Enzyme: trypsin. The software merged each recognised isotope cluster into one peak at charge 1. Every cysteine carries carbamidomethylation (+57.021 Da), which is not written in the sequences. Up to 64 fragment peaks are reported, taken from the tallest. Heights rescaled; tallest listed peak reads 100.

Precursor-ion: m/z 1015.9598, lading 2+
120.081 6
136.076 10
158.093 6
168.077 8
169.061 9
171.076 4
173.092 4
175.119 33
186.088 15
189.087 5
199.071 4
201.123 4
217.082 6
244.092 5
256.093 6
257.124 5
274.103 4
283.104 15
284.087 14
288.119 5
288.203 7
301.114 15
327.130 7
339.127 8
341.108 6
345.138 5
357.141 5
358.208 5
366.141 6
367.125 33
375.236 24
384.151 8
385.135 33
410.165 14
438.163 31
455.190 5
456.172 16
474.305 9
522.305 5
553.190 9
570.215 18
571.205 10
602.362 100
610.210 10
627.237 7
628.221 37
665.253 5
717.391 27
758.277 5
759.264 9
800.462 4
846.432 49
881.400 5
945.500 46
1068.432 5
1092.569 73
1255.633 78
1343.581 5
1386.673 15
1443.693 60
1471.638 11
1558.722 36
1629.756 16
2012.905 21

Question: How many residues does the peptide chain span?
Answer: 19 residues.

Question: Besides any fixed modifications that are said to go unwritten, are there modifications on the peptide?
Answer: No, none to report.

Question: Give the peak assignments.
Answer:
| m/z | ion |
|---|---|
| 602.362 | y6 |
| 1255.633 | y11 |
| 1092.569 | y10 |
| 1443.693 | y13 |
| 846.432 | y8 |
| 945.500 | y9 |
| 628.221 | b7-NH3 |
| 1558.722 | y14 |
| 175.119 | y1 |
| 385.135 | b4-NH3 |
| 717.391 | y7 |
| 375.236 | y3 |
| 570.215 | b6-H2O |
| 1629.756 | y15 |
| 456.172 | b5-NH3 |
| 186.088 | b2 |
| 1386.673 | y12 |
| 283.104 | b3-H2O |
| 301.114 | b3 |
| 284.087 | b3-NH3 |
| 571.205 | b6-NH3 |
| 136.076 | immonium Y |
| 474.305 | y4 |
| 169.061 | b2-NH3 |
| 759.264 | b8-NH3 |
| 168.077 | b2-H2O |
| 384.151 | b4-H2O |
| 627.237 | b7-H2O |
| 288.203 | y2 |
| 120.081 | immonium F |
| 158.093 | a2 |
| 217.082 | internal DT |
| 256.093 | internal GDT-H2O |
| 455.190 | b5-H2O |
| 244.092 | internal ADG |
| 758.277 | b8-H2O |
| 189.087 | internal DT-CO |
| 288.119 | internal DTA |
| 345.138 | internal GDTA |
| 358.208 | y3-NH3 |
| 173.092 | internal TA |
| 274.103 | internal GDT |
| 199.071 | internal DT-H2O |
| 201.123 | internal SI |

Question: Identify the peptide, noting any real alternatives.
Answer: QGDTADGMYFVEDGAVSIR
Confidence in the match: almost certain